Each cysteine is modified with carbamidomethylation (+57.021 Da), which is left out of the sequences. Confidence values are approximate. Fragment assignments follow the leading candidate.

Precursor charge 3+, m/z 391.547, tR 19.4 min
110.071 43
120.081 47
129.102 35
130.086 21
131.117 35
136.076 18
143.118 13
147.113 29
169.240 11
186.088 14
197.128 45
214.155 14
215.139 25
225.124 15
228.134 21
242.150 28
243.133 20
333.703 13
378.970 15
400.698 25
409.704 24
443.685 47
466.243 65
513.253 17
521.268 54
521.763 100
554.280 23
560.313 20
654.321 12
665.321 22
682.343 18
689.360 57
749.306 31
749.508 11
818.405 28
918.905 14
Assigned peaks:
129.102	y1-H2O
130.086	y1-NH3
147.113	y1
214.155	a2
215.139	internal-LE-CO
225.124	b2-NH3
242.150	b2
243.133	internal-LE
400.698	y6-H2O++
409.704	y6++
466.243	y7++
521.268	y8-H2O++
521.763	y8-NH3++
560.313	y4
689.360	y5
818.405	y6
Sequences that fit:
1. LQLEEERQK	99%
Modified residues: none
Chemical formula: C49H85N15O18
Calculated monoisotopic mass: 1171.6197 Da
Observed mass: 1171.619 Da

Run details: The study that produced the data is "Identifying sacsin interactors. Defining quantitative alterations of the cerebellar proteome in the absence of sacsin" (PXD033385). Organisms in this study: Homo sapiens and Mus musculus. Recorded for this sample: strain: C57BL/6; material: cerebellum; genotype: Sacs knockout; extract: whole tissue lysate (8 M urea); method: Orbitrap Exploris 480. The proteins had been digested by trypsin. The fragmentation method was HCD.